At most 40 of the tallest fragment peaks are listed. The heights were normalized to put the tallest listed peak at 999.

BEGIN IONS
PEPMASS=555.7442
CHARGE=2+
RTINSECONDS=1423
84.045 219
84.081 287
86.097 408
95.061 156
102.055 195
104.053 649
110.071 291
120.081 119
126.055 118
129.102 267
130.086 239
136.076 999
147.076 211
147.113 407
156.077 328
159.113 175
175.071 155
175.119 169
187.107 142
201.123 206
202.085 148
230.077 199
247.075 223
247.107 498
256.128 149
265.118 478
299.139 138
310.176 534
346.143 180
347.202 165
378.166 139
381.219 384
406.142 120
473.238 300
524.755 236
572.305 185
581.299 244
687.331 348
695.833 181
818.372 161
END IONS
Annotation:
immonium E-H2O 84.045
immonium K-NH3 84.081
a1 102.055
immonium M 104.053
y1-H2O 129.102
y1-NH3 130.086
immonium Y 136.076
y1 147.113
internal MD 247.075
a2 265.118
y2 310.176
internal MDV 346.143
internal DVY 378.166
b3-H2O 406.142
y3 473.238
y4 572.305
y5 687.331
y6 818.372
Peptide call: EYMDVYYK 99%
Share of listed intensity explained: 55% | Bond coverage: 6 of 7 | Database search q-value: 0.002 | Protein's organism: Drosophila melanogaster | Precursor neutral mass: 1109.474 Da | Order not shown by the fragments: E1-Y2

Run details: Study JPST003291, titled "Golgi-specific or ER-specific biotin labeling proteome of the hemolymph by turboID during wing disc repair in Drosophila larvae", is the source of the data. Sample origin: Drosophila melanogaster. Sample conditions: material: larval hemolymph; genotype: fat body Mgat2-V5-TurboID (Golgi-targeted); treatment: wing disc ablation. The protein sample was treated with trypsin for digestion. Precursors were fragmented using HCD; instrument: Q Exactive.